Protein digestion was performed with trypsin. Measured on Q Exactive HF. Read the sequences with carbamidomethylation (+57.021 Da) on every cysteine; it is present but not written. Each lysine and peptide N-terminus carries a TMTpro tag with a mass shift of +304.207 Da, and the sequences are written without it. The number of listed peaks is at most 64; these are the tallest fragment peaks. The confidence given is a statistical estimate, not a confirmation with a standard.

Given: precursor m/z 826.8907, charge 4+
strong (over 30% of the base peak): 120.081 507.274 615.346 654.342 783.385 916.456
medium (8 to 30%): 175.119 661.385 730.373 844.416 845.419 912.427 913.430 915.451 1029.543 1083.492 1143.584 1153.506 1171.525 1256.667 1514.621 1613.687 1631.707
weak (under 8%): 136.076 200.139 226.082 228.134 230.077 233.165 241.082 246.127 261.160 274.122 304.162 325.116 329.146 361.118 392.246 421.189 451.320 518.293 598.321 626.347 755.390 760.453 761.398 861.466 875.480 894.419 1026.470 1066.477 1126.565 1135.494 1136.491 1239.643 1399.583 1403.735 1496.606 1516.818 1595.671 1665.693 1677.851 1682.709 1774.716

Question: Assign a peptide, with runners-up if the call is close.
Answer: SDFEENGSMDNVCLFLNLANDPTIER [confident, 99%]

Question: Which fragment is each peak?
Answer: {"imm. F": 120.081, "y1": 175.119, "int. LN-CO": 200.139, "int. LN": 228.134, "int. DN": 230.077, "int. LF-CO": 233.165, "int. CL-CO": 246.127, "int. LF": 261.160, "int. CL": 274.122, "y2": 304.162, "int. DNV": 329.146, "int. MDN": 361.118, "b1": 392.246, "int. CLF": 421.189, "b2": 507.274, "y4": 518.293, "y5-NH3": 598.321, "y5": 615.346, "a3": 626.347, "b3": 654.342, "y6": 730.373, "a4": 755.390, "b4": 783.385, "y7": 844.416, "b5-H2O": 894.419, "b5": 912.427, "y8": 915.451, "b6": 1026.470, "b7": 1083.492, "b8-NH3": 1153.506}

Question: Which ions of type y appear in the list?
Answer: y1, y2, y4, y5, y6, y7 and y8.

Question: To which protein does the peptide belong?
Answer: V-type proton ATPase subunit B, brain isoform (Atp6v1b2, P62815), residues 246 to 271.